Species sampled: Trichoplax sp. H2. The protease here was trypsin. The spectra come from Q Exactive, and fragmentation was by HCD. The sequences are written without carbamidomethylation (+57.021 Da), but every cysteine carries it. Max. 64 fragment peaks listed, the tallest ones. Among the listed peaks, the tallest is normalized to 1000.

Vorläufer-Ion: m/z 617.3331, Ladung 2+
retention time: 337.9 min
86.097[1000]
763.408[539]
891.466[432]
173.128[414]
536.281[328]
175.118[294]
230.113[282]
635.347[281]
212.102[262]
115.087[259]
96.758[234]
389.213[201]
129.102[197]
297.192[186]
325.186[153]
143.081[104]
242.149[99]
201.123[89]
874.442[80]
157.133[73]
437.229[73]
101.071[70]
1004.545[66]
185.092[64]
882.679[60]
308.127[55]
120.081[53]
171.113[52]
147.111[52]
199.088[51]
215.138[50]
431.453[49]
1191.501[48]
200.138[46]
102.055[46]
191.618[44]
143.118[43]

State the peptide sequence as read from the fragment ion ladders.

The precursor has m/z 617.3331 and charge 2+, which gives a neutral mass of 1232.652 Da.

Here is the y series, read from the C-terminus and starting from water plus a proton (19.018):
y1 175.118: +156.100 = R
y3 389.213: +214.095 = maybe D + V; order not shown
y4 536.281: +147.068 = F
y5 635.347: +99.066 = V
y6 763.408: +128.061 = Q
y7 891.466: +128.058 = Q
y8 1004.545: +113.079 = L/I
Between the last y ion and the whole peptide (MH+): 229.11 = maybe Q + T; order not shown

b ions in order from the N-terminus, measured from a proton (1.007):
b2 143.081: +142.074 = possibly A + A
b3 230.113: +87.032 = S

So far the sequence reads [gap 142.074]SLQQVF[gap 214.095]R, with masses in place of the unread parts. I and L are not distinguished.

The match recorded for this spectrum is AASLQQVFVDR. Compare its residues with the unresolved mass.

Gap 142.074 -> AA (142.074)
Gap 214.095 -> VD (214.095)
Its calculated mass is 1232.651 Da, and the precursor gives 1232.652.

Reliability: almost certain
Matched peaks: 86.097 = immonium L/I | 101.071 = immonium Q | 115.087 = a2 | 120.081 = immonium F | 143.081 = b2 | 173.128 = internal SL-CO | 175.118 = y1 | 201.123 = internal SL | 212.102 = b3-H2O | 230.113 = b3 | 242.149 = internal LQ | 325.186 = b4-H2O | 389.213 = y3 | 437.229 = y7-H2O^2 | 536.281 = y4 | 635.347 = y5 | 763.408 = y6 | 874.442 = y7-NH3 | 891.466 = y7 | 1004.545 = y8